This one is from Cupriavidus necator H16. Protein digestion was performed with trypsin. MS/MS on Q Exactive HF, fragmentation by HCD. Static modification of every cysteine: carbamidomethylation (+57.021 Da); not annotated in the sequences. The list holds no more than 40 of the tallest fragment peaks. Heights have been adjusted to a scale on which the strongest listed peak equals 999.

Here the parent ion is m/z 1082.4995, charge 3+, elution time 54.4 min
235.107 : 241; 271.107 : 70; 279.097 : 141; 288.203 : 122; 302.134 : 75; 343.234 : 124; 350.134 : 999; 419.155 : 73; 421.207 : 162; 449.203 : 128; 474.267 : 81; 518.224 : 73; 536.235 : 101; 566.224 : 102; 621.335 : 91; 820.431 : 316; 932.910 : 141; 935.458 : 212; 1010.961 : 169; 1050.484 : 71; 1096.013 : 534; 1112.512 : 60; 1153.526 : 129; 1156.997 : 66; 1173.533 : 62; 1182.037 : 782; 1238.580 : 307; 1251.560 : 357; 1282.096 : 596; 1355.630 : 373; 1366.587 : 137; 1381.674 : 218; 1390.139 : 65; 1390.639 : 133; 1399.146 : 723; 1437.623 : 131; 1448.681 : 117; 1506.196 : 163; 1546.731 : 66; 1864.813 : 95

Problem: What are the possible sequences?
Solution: AYDVSFSLGDGLRPGCIADSNDDAQFGELR, high

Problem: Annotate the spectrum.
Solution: 350.13: b3, 1182.04: y22(2+), 1399.15: y26(2+), 1282.10: y24(2+), 1096.01: y20(2+), 1355.63: y25(2+), 1251.56: y11, 820.43: y7, 1238.58: y23(2+), 235.11: b2, 1381.67: b13, 935.46: y8, 1010.96: y18(2+), 1506.20: y28(2+), 421.21: a4, 932.91: y17(2+), 279.10: int(YD), 1366.59: y12, 1390.64: y26-17(2+), 1437.62: y13, 1153.53: y21(2+), 449.20: b4, 288.20: y2, 1448.68: y27(2+), 536.24: b5, 1864.81: y17, 621.34: y5, 474.27: y4, 302.13: int(DVS), 518.22: b5-18, 1050.48: y9, 1390.14: y26-18(2+), 1173.53: y22-17(2+)

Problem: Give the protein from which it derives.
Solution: Phosphomethylpyrimidine synthase (thiC, Q0KF34), residues 383 to 412.

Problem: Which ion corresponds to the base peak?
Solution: The ion b3 accounts for m/z 350.134: the first 3 residues (AYD), charge 1+.

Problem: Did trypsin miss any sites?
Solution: No, none.

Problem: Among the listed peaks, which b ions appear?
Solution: b2, b3, b4, b5 and b13.